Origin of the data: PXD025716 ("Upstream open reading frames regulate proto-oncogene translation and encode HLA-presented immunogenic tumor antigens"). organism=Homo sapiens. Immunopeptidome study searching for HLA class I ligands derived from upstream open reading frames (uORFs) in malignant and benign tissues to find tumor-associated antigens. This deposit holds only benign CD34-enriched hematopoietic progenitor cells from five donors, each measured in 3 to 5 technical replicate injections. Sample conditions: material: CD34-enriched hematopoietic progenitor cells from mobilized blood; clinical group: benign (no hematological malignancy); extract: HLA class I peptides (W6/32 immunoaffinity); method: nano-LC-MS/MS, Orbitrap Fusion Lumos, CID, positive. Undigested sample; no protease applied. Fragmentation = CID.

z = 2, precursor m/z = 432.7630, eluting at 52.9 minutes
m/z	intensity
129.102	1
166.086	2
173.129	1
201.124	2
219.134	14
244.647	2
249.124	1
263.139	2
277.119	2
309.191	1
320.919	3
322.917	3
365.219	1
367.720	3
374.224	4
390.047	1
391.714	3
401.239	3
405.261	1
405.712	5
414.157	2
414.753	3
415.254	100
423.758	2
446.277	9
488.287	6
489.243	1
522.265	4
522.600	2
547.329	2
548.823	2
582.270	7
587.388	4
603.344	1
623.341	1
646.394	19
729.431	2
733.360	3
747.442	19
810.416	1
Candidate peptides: {"KLGFTVTV": 0.98}
Chemical formula: C41H69N9O11
Monoisotopic mass: 863.5117 Da
Error: -0.2 ppm
Share of listed intensity explained: 31%
Bonds covered: 5 of 7
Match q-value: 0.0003
Source protein: Tripeptidyl-peptidase 2 (TPP2, P29144)
Residues: 520-527
Organism: Homo sapiens
Order not shown by the fragments: K1-L2, G3-F4
Assigned peaks: y2-H2O (201.124); y2 (219.134); b7-H2O++ (365.219); b7++ (374.224); y4-H2O (401.239); prec-H2O++ (423.758); b4 (446.277); b5 (547.329); y6 (623.341); b6 (646.394); b7-H2O (729.431); b7 (747.442)